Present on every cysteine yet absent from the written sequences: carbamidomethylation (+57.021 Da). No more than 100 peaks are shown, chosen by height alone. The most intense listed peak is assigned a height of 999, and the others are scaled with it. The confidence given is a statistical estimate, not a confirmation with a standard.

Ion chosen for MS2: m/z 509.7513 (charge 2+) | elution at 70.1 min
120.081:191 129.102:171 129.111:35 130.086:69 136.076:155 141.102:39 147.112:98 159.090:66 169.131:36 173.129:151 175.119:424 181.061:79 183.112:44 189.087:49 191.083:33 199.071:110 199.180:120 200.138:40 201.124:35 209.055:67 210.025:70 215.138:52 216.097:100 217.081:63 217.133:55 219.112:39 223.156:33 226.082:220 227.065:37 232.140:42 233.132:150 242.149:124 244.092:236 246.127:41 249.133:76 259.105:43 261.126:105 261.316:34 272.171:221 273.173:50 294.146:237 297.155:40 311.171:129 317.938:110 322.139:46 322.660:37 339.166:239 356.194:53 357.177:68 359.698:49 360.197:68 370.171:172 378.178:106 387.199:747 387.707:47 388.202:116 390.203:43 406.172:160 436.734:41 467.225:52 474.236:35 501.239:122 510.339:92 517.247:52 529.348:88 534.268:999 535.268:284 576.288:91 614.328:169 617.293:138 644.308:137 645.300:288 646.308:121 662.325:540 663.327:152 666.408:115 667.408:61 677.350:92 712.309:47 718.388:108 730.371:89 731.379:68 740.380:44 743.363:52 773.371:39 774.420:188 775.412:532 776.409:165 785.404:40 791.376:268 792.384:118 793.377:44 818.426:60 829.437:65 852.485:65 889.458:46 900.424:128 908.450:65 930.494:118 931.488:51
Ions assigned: imm(F) at 120.081; y1 at 175.119; a2 at 216.097; b2-H2O at 226.082; b2-NH3 at 227.065; LQ internal at 242.149; b2 at 244.092; y5-H2O²⁺ at 322.660; b3-H2O at 339.166; NLQ internal at 356.194; b3 at 357.177; y3-NH3 at 370.171; y3 at 387.199; y3 isotope at 388.202; b4-H2O at 467.225; parent-NH3²⁺ at 501.239; y4 at 534.268; y4 isotope at 535.268; y5-NH3 at 645.300; y5-NH3 isotope at 646.308; y5 at 662.325; y5 isotope at 663.327; y6 at 775.412; y6 isotope at 776.409; y7 at 889.458
Suggested sequence: ENLQFPDR
ID confidence: 99%
Calculated monoisotopic mass: 1017.4880 Da
Cleavages seen: 6 of 7
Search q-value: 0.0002
Protein's organism: Homo sapiens

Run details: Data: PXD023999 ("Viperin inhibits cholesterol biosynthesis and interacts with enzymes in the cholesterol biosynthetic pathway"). Taxon: Homo sapiens. Conditions of this sample: strain: HEK293T; material: cells; genotype: 3x-FLAG empty vector; treatment: anti-FLAG pull-down; extract: anti-FLAG immunoprecipitation. Enzymatic digestion was performed using trypsin. Instrument: Orbitrap Fusion (fragmentation by HCD).